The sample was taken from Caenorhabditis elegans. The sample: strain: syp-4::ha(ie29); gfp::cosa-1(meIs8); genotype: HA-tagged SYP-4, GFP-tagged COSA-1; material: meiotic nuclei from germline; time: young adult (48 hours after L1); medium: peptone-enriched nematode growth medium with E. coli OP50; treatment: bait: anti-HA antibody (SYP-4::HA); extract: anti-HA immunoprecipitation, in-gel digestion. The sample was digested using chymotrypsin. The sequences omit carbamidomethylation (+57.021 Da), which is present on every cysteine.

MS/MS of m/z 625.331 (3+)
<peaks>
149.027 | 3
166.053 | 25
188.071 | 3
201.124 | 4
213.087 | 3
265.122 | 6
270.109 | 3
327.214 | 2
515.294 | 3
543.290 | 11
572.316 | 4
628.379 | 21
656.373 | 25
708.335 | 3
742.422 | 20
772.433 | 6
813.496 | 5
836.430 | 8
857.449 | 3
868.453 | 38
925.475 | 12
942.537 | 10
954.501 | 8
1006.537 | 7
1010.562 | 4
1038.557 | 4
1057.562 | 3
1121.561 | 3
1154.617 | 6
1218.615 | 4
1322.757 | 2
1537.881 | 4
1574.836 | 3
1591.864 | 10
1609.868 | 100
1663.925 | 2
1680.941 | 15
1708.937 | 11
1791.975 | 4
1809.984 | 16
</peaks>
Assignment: GIRESLPDGIKRATDVM(ox)
Probability: 0.99
PTMs: oxidation on M17
Explained intensity: 82%
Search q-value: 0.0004
Neutral mass: 1872.971 Da
Specificity: one end was not made by the enzyme
Matched peaks: 1609.868 = b(15), 868.453 = b(8), 656.373 = b(6), 166.053 = y(1), 628.379 = a(6), 1680.941 = a(16), 925.475 = b(9), 543.290 = b(5), 1708.937 = b(16), 1591.864 = b(15)-18, 942.537 = y(9)-64, 836.430 = y(7), 1006.537 = y(9), 772.433 = y(7)-64, 1154.617 = y(11)-64, 265.122 = y(2), 1218.615 = y(11), 201.124 = y(2)-64, 1010.562 = a(10), 1038.557 = b(10), 1057.562 = y(10)-64, 213.087 = PD internal, 515.294 = a(5), 708.335 = y(6), 1121.561 = y(10), 270.109 = PDG internal, 1322.757 = b(12), 327.214 = b(3)